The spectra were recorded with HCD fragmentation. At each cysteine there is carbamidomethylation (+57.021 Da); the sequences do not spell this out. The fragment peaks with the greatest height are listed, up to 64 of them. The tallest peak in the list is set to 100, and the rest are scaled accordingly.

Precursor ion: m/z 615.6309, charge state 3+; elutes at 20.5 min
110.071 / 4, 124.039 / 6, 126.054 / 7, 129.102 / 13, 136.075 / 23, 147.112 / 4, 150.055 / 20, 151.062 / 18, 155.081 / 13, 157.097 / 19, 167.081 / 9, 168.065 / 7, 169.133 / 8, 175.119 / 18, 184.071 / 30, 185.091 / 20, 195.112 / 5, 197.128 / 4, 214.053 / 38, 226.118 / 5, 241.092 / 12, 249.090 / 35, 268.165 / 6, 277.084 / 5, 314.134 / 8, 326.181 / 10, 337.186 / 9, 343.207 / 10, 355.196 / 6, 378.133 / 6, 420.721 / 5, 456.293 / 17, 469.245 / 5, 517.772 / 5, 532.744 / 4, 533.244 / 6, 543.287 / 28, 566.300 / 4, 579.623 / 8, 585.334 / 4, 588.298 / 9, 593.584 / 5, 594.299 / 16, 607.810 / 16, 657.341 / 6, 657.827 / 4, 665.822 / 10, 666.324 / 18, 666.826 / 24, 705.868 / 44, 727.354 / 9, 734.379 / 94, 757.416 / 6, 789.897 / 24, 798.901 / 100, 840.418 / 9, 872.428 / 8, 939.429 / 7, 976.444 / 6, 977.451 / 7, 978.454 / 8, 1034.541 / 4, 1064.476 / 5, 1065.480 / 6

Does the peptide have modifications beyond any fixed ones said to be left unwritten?
Yes, record oxidation on M2.

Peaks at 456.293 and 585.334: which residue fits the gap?
Delta = 129.041; match: glutamate (E) (residue mass 129.043).

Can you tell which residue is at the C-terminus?
Arginine (R).

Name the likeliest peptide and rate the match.
TM(ox)EGPVEGRDTAELPAR 99%

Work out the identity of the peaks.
{"y15^2": 798.901, "y14^2": 734.379, "y13^2": 705.868, "b2": 249.090, "y10^2": 543.287, "y15-18^2": 789.897, "b2-64": 185.091, "y1": 175.119, "y4": 456.293, "prec-64^3": 594.299, "y11^2": 607.810, "GP internal": 155.081, "y3": 343.207, "y3-17": 326.181, "PV-28 internal": 169.133, "b3-64": 314.134, "b3": 378.133, "y12^2": 657.341, "y7": 757.416, "M(ox)E internal": 277.084, "PV internal": 197.128, "y5": 585.334}

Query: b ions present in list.
b2 and b3.